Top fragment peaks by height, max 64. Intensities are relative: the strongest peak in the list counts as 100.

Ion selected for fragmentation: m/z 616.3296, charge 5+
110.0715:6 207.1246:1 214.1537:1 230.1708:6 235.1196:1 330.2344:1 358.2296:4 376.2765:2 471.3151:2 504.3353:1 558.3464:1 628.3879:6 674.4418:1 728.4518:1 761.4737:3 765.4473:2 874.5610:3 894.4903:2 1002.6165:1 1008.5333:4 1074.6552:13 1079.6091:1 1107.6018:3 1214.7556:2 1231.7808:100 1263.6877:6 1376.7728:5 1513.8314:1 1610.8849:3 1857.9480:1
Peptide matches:
- [TMT6plex]-ALVDHENVISC[Carbamidomethyl]PHLGASTK[TMT6plex]EAQSR, 0.90
Theoretical neutral mass: 3076.6130 Da
Precursor error: -0.4 ppm
Cleavages seen: 10 of 23
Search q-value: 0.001
Precursor neutral mass: 3076.612 Da
Order not shown by the fragments: A1-D4, S10-C11, G15-R24
Ions assigned: 110.07 is imm H; 230.17 is whole tag; 558.35 is internal K[TMT6plex]EA; 628.39 is b4; 765.45 is b5; 894.49 is b6; 1008.53 is b7; 1079.61 is a8; 1107.60 is b8; 1263.69 is y10; 1376.77 is y11; 1513.83 is y12; 1610.88 is y13; 1857.95 is y15

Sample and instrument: The biological source of the sample is Homo sapiens. Experimental condition: strain: iPSC line with NKX2-1 GFP and SFTPC tdTomato reporters; material: iPSC-derived alveolar epithelial type 2 cells; genotype: doxycycline-inducible KRAS G12D in AAVS1; extract: whole proteome; tmt mix: doxycycline vs vehicle. The protease used was trypsin. Instrument | Q Exactive HF-X. The peak lists were processed by MaxQuant, which moves fragments of known charge to their 1+ m/z.